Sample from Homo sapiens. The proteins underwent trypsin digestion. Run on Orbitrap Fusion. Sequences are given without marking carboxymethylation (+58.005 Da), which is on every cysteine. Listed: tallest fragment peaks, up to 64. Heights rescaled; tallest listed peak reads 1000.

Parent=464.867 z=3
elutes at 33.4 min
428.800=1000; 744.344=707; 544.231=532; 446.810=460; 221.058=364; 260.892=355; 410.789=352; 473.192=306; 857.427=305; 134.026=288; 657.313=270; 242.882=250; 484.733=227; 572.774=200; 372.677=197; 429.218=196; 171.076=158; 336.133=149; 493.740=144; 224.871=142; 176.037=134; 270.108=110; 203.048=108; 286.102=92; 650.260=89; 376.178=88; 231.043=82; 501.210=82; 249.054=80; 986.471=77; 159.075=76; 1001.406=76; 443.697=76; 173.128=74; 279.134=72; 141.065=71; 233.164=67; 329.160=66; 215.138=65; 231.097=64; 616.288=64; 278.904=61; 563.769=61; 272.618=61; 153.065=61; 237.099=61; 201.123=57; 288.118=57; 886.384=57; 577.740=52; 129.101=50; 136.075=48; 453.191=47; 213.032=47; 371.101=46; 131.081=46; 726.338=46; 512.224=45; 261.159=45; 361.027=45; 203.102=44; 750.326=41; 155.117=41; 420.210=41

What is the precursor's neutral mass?
Take the m/z, subtract 1.00728, multiply what remains by 3, and you get 1391.579 Da.

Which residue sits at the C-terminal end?
Arginine (R)

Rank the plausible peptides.
1) CSGTELSLAHCR (prob. 0.99)

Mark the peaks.
131.081 (int GT-CO) | 134.026 (a(1)) | 141.065 (int GT-H2O) | 159.075 (int GT) | 173.128 (int LS-CO) | 201.123 (int LS) | 203.102 (int TE-CO) | 221.058 (a(2)) | 231.043 (b(2)-H2O) | 231.097 (int TE) | 237.099 (y(3)^2) | 249.054 (b(2)) | 270.108 (int GTE-H2O) | 272.618 (y(4)^2) | 288.118 (int GTE) | 329.160 (y(5)^2) | 336.133 (y(2)) | 372.677 (y(6)^2) | 420.210 (y(7)-H2O^2) | 429.218 (y(7)^2) | 473.192 (y(3)) | 484.733 (y(8)-H2O^2) | 493.740 (y(8)^2) | 544.231 (y(4)) | 563.769 (y(10)-H2O^2) | 572.774 (y(10)^2) | 616.288 (y(11)^2) | 657.313 (y(5)) | 726.338 (y(6)-H2O) | 744.344 (y(6)) | 857.427 (y(7)) | 986.471 (y(8))

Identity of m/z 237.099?
The ion at m/z 237.099 is y(3)^2, corresponding to the last 3 residues (HCR), charge 2+.